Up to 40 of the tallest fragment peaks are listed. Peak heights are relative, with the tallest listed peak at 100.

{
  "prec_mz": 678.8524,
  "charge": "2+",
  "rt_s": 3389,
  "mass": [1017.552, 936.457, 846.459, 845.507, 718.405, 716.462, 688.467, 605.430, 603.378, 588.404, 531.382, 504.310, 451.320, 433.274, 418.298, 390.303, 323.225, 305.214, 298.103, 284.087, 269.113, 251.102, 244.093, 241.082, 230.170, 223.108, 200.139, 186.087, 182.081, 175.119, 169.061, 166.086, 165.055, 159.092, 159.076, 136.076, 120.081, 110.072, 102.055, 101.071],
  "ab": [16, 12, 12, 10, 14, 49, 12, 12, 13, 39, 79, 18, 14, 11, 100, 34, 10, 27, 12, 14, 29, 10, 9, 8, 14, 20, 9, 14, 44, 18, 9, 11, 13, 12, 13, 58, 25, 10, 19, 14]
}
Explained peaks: y1 +Y at 182.081 | y2 +S at 269.113 | b1 +[TMTpro]-I at 418.298 | b2 +L at 531.382 | b3 +G at 588.404 | b4 +Q at 716.462 | b5 +E at 845.507 | b7 +GD at 1017.552 | y2-H2O at 251.102 | a1 at 390.303 | a4 at 688.467 | internal AS at 159.076 | internal GQ at 186.087 | internal GDA at 244.093 | imm. Q at 101.071 | imm. E at 102.055 | imm. Y at 136.076 | whole tag at 305.214
Likeliest peptide: [TMTpro]-ILGQEGDASY
Est. probability: 0.99
Other candidates: n/a
Modified residues: a TMTpro tag on the N-terminus
Molecular formula: C53[13C]7H94N12[15N]2O21
Share of listed intensity explained: 66%
Bond coverage: 8 of 9
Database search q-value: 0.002
Source protein: Interleukin enhancer-binding factor 2 (ILF2, Q12905)
Protein positions: 329-338
Organism: Homo sapiens
Observed mass: 1355.690 Da
Termini: one end was not made by the enzyme
Order not shown by the fragments: G6-D7

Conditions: Species: Homo sapiens. The protease used was trypsin. Run on Q Exactive, fragmented with HCD.